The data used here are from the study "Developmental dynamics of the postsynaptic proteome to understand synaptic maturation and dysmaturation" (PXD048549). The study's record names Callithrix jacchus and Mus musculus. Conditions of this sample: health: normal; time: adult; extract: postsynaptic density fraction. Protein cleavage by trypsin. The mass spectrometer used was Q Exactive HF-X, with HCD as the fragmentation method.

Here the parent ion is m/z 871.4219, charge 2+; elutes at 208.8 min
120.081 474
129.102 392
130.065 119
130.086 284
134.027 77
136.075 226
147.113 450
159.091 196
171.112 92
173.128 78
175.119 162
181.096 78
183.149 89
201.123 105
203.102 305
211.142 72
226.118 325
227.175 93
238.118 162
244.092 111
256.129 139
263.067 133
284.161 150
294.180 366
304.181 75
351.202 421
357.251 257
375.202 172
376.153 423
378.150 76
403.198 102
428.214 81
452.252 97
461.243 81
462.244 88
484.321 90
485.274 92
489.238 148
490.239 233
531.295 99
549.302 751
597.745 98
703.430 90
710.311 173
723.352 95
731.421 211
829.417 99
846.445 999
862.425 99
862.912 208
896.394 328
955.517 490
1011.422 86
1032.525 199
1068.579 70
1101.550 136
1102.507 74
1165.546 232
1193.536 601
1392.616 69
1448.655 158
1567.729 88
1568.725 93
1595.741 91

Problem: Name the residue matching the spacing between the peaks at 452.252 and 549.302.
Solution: The difference is 97.050, which corresponds to proline (P), residue mass 97.053.

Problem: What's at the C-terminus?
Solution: Residue: lysine (K).

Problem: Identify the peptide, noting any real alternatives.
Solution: RSIQFVDWC(+58.01)PTGFK
Certainty: 99%

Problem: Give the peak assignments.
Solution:
F immonium	120.081
y1-H2O	129.102
y1-NH3	130.086
y1	147.113
W immonium	159.091
internal SI-CO	173.128
internal SI	201.123
internal PTG-H2O	238.118
internal PTG	256.129
y2	294.180
y3	351.202
internal QFV	375.202
internal PTGF	403.198
y4	452.252
y5-H2O	531.295
y5	549.302
y6	710.311
b6	731.421
b7-NH3	829.417
b7	846.445
prec-NH3++	862.912
y7	896.394
y8	1011.422
b8	1032.525
a9	1165.546
b9	1193.536
b12	1448.655
y13-H2O	1567.729
y13-H2O 13C	1568.725
b13	1595.741